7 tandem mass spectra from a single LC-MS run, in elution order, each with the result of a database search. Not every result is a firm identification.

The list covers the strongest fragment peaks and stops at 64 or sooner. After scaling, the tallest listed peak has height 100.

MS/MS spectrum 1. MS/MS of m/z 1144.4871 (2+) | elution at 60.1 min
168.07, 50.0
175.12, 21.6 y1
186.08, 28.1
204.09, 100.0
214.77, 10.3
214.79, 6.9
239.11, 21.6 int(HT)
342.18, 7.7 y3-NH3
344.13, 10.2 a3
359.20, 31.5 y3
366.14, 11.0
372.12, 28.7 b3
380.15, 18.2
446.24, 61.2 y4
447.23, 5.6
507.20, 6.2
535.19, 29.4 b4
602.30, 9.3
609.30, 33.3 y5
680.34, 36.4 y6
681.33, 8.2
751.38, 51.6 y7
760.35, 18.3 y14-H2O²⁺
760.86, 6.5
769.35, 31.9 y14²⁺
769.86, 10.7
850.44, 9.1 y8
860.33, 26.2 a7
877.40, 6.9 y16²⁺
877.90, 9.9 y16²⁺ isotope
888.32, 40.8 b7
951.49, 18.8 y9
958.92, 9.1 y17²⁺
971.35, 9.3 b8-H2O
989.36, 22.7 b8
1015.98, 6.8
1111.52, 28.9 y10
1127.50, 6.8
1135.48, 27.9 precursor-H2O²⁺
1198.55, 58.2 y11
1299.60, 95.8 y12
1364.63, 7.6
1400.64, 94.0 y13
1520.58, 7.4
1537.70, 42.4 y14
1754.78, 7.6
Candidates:
1. C[Pyro-carbamidomethyl]DIYSEHTTSC[Carbamidomethyl]TVAAYSPSR [70%]
2. something else [30%]

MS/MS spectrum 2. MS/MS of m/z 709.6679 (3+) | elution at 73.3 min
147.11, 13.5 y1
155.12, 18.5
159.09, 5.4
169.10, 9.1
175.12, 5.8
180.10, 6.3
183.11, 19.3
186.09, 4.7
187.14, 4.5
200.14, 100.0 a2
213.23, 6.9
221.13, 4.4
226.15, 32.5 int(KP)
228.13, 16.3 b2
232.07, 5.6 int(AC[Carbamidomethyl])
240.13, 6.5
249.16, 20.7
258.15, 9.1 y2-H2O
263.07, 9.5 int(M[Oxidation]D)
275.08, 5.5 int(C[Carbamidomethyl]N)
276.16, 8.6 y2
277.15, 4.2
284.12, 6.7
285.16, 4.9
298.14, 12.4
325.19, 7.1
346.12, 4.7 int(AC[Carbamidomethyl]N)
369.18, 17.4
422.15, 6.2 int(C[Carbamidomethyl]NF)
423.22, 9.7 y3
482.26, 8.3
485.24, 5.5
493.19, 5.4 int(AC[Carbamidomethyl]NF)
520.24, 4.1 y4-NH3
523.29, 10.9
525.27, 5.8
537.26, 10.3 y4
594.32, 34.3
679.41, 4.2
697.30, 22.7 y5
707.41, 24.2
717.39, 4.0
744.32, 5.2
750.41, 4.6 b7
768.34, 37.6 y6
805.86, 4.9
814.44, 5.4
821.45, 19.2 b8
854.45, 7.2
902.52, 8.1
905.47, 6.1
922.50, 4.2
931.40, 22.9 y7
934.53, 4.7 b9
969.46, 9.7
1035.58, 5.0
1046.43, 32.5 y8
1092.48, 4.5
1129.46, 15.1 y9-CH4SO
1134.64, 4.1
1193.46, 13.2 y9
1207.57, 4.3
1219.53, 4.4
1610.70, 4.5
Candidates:
1. NLT[Dehydrated]KPVDALM[Oxidation]DYAC[Carbamidomethyl]NFEK [55%]
2. NLTKPVD[Dehydrated]ALM[Oxidation]DYAC[Carbamidomethyl]NFEK [30%]
3. something else [15%]

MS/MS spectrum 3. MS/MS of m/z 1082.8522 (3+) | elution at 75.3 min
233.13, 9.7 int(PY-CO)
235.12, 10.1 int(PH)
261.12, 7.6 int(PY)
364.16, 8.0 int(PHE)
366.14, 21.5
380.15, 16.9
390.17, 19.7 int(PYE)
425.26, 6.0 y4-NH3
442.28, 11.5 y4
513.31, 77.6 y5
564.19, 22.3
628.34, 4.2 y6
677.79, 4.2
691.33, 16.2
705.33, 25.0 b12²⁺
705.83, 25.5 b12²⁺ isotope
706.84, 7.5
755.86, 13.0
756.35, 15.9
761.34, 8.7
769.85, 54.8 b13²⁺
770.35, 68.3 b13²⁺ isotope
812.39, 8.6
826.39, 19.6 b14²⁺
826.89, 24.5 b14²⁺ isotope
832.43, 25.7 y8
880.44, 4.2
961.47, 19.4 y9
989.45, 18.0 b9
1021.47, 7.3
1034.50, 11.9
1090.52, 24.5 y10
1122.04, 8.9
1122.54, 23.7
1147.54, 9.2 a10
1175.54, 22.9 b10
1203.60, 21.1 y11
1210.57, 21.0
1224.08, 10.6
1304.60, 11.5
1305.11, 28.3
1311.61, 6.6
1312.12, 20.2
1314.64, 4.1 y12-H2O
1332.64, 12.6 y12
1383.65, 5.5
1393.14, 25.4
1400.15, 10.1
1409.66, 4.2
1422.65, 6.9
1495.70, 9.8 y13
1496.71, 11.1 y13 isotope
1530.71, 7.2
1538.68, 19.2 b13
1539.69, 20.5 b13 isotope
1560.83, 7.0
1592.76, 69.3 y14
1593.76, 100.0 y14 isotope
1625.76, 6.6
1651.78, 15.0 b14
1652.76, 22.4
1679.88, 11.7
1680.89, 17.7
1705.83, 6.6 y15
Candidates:
1. IASESEESRWPHEIPYEIEEGFDAPGIR via the M+3 peak [99%]

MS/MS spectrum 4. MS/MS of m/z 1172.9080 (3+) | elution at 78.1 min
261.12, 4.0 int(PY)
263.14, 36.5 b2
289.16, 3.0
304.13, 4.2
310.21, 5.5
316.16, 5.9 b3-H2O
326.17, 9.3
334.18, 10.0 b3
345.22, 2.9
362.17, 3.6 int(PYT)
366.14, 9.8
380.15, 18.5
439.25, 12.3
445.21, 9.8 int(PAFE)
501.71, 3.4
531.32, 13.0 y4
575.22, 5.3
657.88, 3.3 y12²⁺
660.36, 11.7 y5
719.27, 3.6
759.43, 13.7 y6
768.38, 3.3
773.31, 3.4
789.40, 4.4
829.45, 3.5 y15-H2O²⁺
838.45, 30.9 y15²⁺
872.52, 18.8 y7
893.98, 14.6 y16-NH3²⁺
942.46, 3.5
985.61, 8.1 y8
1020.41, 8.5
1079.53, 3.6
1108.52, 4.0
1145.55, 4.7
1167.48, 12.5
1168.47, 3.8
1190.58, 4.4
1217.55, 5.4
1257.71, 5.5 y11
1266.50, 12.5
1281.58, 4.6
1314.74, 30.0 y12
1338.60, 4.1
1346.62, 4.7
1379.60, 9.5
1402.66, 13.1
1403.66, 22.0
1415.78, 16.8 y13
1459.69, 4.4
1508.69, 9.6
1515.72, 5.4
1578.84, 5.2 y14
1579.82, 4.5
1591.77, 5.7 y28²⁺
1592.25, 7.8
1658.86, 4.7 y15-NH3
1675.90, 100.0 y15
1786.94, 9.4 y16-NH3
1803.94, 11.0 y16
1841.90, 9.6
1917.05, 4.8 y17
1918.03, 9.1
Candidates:
1. VYAPAFENC[Carbamidomethyl]ATEM[Oxidation]VLQPYTGGSQILVEKVER via the M+1 peak [50%]
2. VYAPAFEN[Deamidated]C[Carbamidomethyl]ATEM[Oxidation]VLQPYTGGSQILVEKVER [35%]
3. something else [15%]

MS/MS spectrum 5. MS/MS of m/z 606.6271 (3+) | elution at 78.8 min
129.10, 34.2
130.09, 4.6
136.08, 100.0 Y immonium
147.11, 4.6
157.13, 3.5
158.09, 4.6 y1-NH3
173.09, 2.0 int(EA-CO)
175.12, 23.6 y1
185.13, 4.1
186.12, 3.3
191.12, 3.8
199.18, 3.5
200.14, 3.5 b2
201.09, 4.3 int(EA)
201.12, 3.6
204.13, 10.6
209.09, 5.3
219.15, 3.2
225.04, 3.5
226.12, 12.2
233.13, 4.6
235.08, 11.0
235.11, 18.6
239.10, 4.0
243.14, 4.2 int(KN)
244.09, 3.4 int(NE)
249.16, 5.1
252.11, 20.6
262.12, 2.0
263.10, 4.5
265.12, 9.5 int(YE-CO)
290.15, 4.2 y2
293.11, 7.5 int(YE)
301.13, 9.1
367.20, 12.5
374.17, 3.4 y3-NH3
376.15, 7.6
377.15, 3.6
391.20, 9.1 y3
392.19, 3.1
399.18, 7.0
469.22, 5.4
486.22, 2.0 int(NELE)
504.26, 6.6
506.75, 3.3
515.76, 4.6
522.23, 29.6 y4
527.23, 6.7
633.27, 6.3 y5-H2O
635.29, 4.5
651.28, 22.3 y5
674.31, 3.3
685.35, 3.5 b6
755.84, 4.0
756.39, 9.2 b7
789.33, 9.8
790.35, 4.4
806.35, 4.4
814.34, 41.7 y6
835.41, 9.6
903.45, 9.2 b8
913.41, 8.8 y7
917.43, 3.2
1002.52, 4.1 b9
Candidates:
1. AKNELEAFVYEMTDR via the M+2 peak [99%]

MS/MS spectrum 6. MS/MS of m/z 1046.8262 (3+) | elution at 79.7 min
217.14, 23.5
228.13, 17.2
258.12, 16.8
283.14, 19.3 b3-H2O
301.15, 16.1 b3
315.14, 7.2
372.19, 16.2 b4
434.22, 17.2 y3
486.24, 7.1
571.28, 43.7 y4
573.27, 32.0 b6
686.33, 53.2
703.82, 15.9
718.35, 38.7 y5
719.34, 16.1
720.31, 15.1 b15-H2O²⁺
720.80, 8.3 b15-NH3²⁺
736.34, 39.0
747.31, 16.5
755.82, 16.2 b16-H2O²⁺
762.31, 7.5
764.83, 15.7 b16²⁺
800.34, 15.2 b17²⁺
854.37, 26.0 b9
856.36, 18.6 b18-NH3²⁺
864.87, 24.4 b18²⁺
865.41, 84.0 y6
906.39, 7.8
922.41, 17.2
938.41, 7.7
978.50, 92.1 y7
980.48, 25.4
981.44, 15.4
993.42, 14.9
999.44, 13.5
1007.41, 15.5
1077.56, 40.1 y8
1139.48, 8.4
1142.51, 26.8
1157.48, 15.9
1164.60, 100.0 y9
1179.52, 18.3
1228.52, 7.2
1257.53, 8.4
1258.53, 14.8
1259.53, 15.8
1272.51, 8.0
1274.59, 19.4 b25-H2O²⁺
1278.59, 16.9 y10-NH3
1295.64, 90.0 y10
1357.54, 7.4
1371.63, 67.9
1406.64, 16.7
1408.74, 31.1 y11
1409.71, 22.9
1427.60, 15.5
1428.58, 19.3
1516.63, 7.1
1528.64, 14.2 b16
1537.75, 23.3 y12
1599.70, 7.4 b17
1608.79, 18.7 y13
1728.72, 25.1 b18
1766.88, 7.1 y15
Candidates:
1. ATQASNSGHPTSC[Carbamidomethyl]ASAAEIMSVLFFHQMR via the M+2 peak [99%]

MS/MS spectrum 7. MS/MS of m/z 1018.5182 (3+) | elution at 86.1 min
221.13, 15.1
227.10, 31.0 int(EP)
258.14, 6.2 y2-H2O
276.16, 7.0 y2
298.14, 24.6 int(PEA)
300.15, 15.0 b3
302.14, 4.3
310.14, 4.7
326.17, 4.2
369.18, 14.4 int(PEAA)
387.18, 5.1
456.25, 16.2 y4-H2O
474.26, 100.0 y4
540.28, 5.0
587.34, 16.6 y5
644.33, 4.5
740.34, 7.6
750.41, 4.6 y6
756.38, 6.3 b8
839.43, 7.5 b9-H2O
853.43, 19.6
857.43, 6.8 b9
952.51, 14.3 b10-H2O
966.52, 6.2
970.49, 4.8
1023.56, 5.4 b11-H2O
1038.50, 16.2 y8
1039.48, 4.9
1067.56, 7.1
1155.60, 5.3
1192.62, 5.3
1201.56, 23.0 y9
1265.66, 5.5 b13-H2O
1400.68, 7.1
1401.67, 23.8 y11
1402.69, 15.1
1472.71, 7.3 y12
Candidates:
1. ADIAGSQLTIALEPEAASLYC[Carbamidomethyl]QYLPTEK via the M+1 peak [90%]

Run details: Organism: Dreissena polymorpha. For digestion, trypsin was used. Mass spectrometer used: Q Exactive HF.